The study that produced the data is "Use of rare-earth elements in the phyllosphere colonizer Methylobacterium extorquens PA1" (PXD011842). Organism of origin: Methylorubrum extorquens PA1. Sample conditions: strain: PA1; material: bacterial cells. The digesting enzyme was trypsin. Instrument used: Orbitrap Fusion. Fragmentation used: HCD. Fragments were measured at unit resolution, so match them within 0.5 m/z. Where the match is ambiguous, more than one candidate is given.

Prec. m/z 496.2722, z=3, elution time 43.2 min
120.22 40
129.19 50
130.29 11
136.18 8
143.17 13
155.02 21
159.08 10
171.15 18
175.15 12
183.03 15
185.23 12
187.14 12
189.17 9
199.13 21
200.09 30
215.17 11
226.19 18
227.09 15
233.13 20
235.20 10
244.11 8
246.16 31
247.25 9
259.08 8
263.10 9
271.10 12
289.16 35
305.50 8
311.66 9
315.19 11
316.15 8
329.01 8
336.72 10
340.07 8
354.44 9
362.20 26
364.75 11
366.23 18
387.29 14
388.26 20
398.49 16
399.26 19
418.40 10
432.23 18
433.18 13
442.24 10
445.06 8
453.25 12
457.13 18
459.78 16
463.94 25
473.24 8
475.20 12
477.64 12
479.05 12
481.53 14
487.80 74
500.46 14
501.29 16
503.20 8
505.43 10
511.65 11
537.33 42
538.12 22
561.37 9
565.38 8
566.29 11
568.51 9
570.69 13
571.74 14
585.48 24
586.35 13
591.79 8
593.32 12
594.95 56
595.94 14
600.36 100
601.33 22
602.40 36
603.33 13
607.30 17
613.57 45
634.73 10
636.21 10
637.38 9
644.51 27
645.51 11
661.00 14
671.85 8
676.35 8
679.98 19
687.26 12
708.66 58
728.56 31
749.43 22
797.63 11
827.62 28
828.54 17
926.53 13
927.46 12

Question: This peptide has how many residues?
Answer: Its length is 15 residues.

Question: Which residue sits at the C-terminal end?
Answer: Arginine, R.

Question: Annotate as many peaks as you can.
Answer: immonium F 120.22 | b2 129.19 | y1 175.15 | y4 432.23 | y9^2+ 463.94 | y10^2+ 537.33 | b6 561.37 | y11^2+ 594.95 | y6 600.36 | y6 13C 601.33 | y12^2+ 644.51 | y13^2+ 679.98 | y14^2+ 708.66 | y7 728.56 | y8 827.62 | y8 13C 828.54

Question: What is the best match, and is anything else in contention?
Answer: AGAVDFVVKPAGAER (0.99)

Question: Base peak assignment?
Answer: Peak at m/z 600.36, assigned y6: the last 6 residues (PAGAER), charge 1+.

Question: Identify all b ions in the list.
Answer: b2 and b6.